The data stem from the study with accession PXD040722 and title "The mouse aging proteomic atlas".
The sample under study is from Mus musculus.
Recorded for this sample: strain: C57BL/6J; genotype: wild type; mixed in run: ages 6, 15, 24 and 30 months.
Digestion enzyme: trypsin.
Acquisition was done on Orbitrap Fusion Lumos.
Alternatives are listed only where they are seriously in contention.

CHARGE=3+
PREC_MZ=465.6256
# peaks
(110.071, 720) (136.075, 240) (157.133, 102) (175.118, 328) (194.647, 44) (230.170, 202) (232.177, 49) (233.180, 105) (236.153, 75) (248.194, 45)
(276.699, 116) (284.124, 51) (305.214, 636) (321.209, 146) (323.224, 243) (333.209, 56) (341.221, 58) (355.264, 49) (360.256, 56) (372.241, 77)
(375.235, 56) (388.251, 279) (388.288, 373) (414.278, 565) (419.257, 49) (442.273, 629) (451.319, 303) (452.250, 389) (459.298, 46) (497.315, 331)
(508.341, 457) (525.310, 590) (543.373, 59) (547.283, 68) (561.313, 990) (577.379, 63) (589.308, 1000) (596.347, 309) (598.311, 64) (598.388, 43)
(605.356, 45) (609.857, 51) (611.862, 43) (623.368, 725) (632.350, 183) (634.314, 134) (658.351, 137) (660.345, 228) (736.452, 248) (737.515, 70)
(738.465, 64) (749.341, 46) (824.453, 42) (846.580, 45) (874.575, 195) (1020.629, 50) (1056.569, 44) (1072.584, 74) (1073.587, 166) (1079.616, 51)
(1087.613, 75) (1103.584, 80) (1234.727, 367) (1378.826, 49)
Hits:
1. [TMTpro]-K[TMTpro]PGETVR | 0.80
Neutral mass: 1393.855 Da
Peak assignments:
y1	175.118
intact tag	305.214
y3	375.235
y6	658.351
b1	737.515
b3-17	874.575
b4	1020.629